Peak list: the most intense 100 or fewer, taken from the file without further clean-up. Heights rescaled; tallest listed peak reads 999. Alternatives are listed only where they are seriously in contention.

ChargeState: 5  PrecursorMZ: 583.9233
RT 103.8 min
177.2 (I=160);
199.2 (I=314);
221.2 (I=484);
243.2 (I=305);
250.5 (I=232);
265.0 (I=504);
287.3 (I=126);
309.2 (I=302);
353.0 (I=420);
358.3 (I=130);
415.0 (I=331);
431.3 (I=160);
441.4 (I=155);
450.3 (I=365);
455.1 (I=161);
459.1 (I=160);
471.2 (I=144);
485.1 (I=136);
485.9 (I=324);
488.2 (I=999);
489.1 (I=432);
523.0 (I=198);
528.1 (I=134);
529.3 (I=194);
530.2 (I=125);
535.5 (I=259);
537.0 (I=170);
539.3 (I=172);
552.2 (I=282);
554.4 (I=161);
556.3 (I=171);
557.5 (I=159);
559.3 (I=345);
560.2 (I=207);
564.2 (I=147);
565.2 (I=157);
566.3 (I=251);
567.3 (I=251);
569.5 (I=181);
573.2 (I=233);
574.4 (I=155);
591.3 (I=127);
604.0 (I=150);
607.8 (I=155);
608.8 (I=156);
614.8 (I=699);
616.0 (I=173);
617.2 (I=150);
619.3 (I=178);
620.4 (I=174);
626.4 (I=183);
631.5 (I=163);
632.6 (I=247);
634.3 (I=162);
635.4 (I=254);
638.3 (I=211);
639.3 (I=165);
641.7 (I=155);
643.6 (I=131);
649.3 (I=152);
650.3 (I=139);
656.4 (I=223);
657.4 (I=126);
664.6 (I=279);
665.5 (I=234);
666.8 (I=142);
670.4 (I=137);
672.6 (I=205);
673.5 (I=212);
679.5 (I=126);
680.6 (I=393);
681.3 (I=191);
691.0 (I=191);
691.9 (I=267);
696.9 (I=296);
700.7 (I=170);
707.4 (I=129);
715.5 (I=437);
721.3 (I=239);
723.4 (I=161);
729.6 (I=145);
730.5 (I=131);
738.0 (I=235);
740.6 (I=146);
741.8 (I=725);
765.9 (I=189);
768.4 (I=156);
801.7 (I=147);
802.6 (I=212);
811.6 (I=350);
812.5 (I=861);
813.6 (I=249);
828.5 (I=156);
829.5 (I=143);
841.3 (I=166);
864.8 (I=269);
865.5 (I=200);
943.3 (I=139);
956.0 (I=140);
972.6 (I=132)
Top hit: VGAGAPVYLAAVLEYLTAEILELAGNAAR, 90%
Modified residues: none
Calculated monoisotopic mass: 2914.5804 Da
Bonds covered: 8 of 28
Precursor neutral mass: 2914.580 Da
Order not shown by the fragments: V1-V7, A10-E14, L16-L23, N26-R29
Peak annotations:
- 431.3: y4
- 488.2: y5
- 489.1: y5 isotope
- 552.2: b7
- 559.3: y6
- 656.4: b14++
- 715.5: b8
- 738.0: b15++
- 828.5: b9

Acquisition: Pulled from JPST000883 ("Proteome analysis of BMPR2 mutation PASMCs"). Material from Mus musculus was analysed. Sample details: material: pulmonary artery smooth muscle cells; treatment: hypoxia. Protease used: trypsin. Source instrument: Orbitrap Fusion ETD. Expect fragment mass errors of up to 0.5 m/z.